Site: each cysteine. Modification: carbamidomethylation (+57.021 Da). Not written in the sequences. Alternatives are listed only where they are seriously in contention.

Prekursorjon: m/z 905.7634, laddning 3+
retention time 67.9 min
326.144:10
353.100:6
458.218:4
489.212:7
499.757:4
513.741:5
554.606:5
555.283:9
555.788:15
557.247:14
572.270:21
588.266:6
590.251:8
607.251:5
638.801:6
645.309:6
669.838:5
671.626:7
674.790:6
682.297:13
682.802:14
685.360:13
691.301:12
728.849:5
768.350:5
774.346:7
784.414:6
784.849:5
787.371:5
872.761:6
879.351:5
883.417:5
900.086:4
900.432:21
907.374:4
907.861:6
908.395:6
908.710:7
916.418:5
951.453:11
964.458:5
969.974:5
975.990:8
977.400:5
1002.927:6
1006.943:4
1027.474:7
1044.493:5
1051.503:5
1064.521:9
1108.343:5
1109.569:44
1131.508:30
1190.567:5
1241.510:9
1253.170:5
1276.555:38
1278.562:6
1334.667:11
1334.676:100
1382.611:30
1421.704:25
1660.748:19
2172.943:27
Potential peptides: {"NPNYTGPATQSYSPQPNNVIDFYK": "99%"}
Chemical formula: C122H175N31O40 | Monoisotopic mass: 2714.2613 Da | Bonds covered: 12 of 23 | Protein match: SusC-like TonB-dependent receptor (Fjoh_2043, A5FI95) | Position in protein: 311-334 | Measured neutral mass: 2714.268 Da | Residues the ladder does not order: N1-N3, G6-T9, P14-Q15, P16-N18, D21-K24
Labelled peaks:
1334.676	y11
1109.569	y9
1276.555	b12-H2O
1131.508	b11
1421.704	y12
900.432	y15^2+
572.270	y4
685.360	y5
326.144	b3
555.283	y9^2+
590.251	b5
489.212	b4
784.414	y6
1044.493	b10
916.418	b9
900.086	precursor-NH3^3+

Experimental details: The sample derives from Flavobacterium johnsoniae. Conditions of this sample: medium: CYE medium. For digestion, trypsin was used. Acquisition instrument: timsTOF Pro.